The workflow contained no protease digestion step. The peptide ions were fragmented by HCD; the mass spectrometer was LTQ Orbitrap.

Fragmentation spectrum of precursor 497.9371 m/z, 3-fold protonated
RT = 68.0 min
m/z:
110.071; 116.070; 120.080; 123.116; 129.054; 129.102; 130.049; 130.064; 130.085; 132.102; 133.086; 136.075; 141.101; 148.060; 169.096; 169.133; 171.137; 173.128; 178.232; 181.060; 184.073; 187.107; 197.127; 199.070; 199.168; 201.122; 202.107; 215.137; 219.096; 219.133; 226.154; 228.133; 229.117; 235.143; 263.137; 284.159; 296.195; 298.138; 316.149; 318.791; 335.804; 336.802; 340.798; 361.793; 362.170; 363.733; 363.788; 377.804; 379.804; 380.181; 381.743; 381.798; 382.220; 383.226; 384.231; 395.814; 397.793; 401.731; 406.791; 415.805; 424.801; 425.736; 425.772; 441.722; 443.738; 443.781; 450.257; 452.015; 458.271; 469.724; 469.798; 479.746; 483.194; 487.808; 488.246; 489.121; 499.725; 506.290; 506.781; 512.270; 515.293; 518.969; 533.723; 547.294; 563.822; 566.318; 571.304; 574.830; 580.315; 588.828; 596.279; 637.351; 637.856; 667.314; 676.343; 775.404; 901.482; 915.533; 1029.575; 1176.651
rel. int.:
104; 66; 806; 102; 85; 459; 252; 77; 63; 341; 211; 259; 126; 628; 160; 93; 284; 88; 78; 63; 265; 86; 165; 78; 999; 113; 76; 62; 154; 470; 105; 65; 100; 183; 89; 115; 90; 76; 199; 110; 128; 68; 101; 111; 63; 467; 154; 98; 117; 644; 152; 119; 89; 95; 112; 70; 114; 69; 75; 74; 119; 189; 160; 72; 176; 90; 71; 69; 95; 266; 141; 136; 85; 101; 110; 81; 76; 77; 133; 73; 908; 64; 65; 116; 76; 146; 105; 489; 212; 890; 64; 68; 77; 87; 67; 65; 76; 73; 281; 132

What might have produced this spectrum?
  KGAFRIEINFPAE (confidence 99%)

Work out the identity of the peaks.
120.08 is b(3)-H2O++, 130.05 is y(1)-H2O, 148.06 is y(1), 169.10 is b(2)-NH3, 219.10 is y(2), 298.14 is y(3)-H2O, 316.15 is y(3), 401.73 is b(7)++, 458.27 is b(8)++, 506.29 is b(9)-H2O++, 506.78 is b(9)-NH3++, 515.29 is b(9)++, 580.32 is b(10)-NH3++, 588.83 is b(10)++, 637.35 is b(11)++, 637.86 is b(11)++ M+1, 915.53 is b(8), 1029.58 is b(9), 1176.65 is b(10)

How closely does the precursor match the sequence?
The computed m/z is 497.9367; the error is therefore +0.9 ppm.